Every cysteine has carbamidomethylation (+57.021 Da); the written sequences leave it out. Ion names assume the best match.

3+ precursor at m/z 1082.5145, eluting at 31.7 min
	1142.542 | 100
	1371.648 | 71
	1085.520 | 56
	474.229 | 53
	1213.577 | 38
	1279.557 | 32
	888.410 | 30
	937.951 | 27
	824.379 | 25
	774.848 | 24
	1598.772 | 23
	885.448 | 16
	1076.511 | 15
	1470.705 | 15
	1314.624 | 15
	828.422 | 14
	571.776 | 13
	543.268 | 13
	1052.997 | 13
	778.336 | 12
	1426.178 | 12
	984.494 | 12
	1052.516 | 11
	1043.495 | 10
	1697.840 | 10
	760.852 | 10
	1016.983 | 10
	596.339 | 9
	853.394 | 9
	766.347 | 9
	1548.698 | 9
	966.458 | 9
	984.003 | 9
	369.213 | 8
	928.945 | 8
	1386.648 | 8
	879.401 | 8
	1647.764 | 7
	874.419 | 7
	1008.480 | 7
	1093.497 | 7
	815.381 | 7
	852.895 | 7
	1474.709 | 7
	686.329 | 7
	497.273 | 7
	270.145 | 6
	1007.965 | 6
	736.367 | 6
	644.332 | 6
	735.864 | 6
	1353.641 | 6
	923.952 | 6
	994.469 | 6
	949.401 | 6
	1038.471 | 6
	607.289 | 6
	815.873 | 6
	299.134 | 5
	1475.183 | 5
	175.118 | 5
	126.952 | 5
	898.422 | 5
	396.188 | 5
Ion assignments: none made
Hits: unknown
Observed mass: 3244.522 Da

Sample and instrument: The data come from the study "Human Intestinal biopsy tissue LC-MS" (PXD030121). The sample was obtained from Homo sapiens. Experimental condition: material: colon biopsy tissue; clinical group: severe ulcerative colitis; treatment: none (no infliximab history). Enzyme: trypsin. Measured on Orbitrap Exploris 480 (HCD).